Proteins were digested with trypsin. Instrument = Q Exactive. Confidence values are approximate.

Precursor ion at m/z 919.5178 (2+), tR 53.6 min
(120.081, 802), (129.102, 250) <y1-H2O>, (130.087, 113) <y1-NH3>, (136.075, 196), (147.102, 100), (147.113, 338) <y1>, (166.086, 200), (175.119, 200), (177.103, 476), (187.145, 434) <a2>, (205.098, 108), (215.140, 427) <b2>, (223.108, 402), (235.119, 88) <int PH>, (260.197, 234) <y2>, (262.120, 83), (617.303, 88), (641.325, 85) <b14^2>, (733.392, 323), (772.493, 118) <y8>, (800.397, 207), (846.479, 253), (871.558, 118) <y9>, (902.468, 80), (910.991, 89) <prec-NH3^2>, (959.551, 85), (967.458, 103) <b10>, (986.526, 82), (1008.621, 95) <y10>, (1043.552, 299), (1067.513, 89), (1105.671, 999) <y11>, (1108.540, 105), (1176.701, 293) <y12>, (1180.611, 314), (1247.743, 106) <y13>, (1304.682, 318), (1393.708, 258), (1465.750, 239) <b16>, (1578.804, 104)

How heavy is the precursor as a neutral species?
1837.021 Da; that is (m/z − 1.00728) times 2.

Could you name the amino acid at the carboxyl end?
Lysine [K].

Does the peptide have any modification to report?
No reportable modification.

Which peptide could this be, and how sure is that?
1. LTGTSMAAPHVSGALALIK [0.99]

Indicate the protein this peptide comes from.
S8 family peptidase (PV946_09805, A0AAP3YES9), residues 242 to 260; it is shared, with other genes numbering 1.

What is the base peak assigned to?
m/z 1105.671 is identified as y11, representing the last 11 residues (PHVSGALALIK), charge 1+.

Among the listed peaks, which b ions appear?
b2, b10, b14 and b16.

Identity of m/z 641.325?
The signal at m/z 641.325 is annotated b14^2: the first 14 residues (LTGTSMAAPHVSGA), charge 2+.